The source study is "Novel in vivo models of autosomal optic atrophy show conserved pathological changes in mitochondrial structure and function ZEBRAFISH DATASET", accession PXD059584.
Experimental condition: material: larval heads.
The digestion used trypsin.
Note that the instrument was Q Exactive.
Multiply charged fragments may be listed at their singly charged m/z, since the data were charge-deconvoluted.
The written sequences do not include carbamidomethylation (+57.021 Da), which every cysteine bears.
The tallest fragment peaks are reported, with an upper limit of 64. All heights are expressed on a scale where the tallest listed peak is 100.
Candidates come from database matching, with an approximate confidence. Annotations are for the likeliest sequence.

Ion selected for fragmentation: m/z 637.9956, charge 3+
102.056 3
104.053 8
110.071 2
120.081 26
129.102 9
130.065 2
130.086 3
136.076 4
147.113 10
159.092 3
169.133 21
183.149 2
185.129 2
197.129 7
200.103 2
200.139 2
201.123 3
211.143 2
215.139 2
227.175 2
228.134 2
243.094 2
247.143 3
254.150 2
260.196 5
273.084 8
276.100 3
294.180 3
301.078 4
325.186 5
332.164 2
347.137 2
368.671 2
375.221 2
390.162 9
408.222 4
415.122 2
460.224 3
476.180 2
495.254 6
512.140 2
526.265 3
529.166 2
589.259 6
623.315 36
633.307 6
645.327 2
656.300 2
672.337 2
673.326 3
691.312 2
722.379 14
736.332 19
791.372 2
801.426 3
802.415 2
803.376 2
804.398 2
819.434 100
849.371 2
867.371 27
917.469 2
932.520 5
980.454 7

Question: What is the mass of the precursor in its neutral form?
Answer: The calculation (m/z − 1.00728) × 3 returns 1910.965 Da.

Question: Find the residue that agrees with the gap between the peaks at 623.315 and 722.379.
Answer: gap=99.064; residue=valine (V); residue mass=99.068

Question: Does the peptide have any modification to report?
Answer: Yes: oxidation on M3.

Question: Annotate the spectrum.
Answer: y8 at 819.434, y6 at 623.315, b7 at 867.371, imm. F at 120.081, internal-PV-CO at 169.133, b6 at 736.332, y7 at 722.379, y1 at 147.113, y1-H2O at 129.102, imm. M at 104.053, b8 at 980.454, internal-PV at 197.129, b5 at 589.259, y4 at 495.254, y9 at 932.520, internal-PVGA at 325.186, y3 at 408.222, y8-H2O at 801.426, internal-M(ox)Q at 276.100, imm. E at 102.056, y1-NH3 at 130.086, internal-PVGASN at 526.265, b4 at 460.224, y2 at 294.180, y8-NH3 at 802.415, internal-AM(ox)Q at 347.137, b6-CH4SO at 672.337, internal-PVG at 254.150, internal-IL at 227.175, b3 at 332.164, internal-LP at 211.143, b7-CH4SO at 803.376, internal-LP-CO at 183.149, internal-VGA at 228.134, b7-H2O at 849.371, b2 at 185.129, internal-AM(ox)QE at 476.180

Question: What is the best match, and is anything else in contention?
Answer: LAM(ox)QEFMILPVGASNFK
Match confidence: near certain, 99%
Other possibilities: none found